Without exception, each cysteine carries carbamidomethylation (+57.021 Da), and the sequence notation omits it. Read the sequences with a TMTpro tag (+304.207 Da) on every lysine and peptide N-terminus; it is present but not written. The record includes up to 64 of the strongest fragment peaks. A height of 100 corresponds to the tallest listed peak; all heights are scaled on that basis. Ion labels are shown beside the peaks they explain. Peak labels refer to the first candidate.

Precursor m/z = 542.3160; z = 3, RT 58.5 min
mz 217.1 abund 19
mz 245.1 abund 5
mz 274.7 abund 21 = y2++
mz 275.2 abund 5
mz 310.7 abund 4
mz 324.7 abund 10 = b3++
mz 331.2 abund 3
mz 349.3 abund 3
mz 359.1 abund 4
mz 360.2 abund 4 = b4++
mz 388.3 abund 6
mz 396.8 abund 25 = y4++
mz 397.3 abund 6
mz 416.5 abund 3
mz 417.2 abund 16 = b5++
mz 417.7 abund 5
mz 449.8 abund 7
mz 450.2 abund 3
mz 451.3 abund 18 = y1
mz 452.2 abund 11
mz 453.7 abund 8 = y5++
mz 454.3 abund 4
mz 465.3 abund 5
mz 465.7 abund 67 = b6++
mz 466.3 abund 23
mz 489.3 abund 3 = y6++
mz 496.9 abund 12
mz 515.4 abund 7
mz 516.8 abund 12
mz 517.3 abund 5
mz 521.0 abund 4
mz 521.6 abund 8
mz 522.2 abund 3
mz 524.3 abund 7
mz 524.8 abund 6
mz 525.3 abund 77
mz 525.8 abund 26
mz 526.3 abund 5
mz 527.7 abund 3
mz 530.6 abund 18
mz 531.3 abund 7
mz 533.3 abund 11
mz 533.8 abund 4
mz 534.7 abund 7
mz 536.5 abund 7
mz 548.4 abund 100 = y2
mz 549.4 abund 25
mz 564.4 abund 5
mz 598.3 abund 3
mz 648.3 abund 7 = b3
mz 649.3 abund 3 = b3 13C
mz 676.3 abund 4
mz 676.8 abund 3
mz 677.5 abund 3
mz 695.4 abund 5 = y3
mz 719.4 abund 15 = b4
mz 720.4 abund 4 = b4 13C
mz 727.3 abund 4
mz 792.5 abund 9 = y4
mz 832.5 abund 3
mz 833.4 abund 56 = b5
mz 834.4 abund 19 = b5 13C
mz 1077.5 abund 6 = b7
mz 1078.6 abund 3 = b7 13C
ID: M(ox)PVANPFPK, 99%
Modifications: oxidation on M1
Formula: C63[13C]14H123N13[15N]4O18S
Mass error: -2.6 ppm
Intensity explained: 51%
From protein: B-cell lymphoma 6 protein (BCL6, P41182)
Residues: 218-226
Species: Homo sapiens
Residues the ladder does not order: M1-V3

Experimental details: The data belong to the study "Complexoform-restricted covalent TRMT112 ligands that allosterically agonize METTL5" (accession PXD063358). The sample comes from Homo sapiens. Experimental condition: strain: Ramos; material: cells; extract: streptavidin enrichment of probe-labelled proteins (protein-directed ABPP); method: TMT multiplex, MS3, Orbitrap; multiplexed conditions: DMSO or competitors FWG-1A, FWG-1B, FWG-2A, FWG-2B (50 µM, 3 h) followed by alkyne probes FWG-3A, FWG-3B, FWG-4A, FWG-4B (10 µM, 1 h); fraction: 09. Enzymatic digestion was performed using trypsin. For these spectra the fragmentation method was CID. Fragment masses are of low resolution, good to about 0.5 m/z.